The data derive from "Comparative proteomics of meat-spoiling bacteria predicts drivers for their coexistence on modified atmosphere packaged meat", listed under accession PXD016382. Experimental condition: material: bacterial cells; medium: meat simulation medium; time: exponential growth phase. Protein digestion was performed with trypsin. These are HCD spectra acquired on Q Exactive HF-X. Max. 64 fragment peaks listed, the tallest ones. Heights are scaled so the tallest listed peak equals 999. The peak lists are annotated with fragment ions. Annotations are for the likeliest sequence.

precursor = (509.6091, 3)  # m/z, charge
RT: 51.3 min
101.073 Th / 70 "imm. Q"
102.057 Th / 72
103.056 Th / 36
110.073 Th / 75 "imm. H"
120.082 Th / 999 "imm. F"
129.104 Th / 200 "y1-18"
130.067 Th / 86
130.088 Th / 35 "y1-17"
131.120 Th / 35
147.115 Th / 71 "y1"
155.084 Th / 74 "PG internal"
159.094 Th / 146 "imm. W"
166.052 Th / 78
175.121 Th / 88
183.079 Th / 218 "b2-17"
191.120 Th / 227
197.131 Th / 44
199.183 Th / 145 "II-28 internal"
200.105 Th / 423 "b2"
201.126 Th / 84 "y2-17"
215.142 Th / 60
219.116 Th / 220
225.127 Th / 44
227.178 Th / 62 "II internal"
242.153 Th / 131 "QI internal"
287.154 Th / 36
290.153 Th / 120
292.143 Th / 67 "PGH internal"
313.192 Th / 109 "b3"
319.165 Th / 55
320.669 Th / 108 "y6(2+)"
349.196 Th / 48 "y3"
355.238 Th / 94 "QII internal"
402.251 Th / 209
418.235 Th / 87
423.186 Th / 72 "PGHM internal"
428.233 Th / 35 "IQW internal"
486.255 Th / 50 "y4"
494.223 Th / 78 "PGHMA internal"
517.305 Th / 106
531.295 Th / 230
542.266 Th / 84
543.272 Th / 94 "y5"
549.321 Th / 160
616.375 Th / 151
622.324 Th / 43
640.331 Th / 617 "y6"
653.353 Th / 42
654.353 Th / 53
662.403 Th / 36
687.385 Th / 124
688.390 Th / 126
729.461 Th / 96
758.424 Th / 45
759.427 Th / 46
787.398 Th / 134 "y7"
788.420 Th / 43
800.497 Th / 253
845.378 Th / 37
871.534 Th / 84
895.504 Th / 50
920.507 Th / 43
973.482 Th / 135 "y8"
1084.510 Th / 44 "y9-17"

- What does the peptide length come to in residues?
  Residues: 13.

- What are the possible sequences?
  AQIIQWFPGHMAK (0.99)
Probable second peptide in the scan: FAALVVVGDK [z=2] - b2 219.116, b3 290.153, y3 319.165, y4 418.235, y5 517.305, y6 616.375, y7 729.461, y8 800.497, y9 871.534